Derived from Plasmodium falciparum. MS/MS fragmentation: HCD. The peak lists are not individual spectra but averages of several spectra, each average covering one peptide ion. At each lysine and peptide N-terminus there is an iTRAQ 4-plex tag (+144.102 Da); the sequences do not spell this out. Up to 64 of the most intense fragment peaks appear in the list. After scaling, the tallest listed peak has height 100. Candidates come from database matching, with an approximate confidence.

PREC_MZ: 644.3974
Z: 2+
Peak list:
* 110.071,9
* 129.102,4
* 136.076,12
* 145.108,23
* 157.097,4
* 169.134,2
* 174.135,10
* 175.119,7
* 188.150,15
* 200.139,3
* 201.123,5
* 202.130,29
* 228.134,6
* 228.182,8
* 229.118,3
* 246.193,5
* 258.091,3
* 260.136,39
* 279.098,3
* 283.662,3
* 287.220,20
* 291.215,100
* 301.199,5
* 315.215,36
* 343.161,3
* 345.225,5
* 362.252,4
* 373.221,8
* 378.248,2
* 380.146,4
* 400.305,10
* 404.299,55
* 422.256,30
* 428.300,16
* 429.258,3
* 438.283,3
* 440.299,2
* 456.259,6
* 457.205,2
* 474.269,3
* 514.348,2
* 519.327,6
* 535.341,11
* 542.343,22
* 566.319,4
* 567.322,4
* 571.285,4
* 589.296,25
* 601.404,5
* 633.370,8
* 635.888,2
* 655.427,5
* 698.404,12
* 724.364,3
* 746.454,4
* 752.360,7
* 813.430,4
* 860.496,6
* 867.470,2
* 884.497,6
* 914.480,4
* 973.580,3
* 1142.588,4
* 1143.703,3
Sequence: GLLNLNDIK (0.99)
Matched intensity: 58%; Order not shown by the fragments: none
Peak labels:
145.108,tag ion
174.135,a1+
200.139,internal LN-CO
201.123,internal DI-CO
202.130,b1+
228.134,internal LN
229.118,internal DI
287.220,a2+
291.215,y1+
315.215,b2+
343.161,internal LND
400.305,a3+
404.299,y2+
428.300,b3+
457.205,internal NLND
514.348,a4+
519.327,y3+
542.343,b4+
633.370,y4+
635.888,p-NH3++
655.427,b5+
746.454,y5+
860.496,y6+
867.470,b7-NH3+
884.497,b7+
973.580,y7+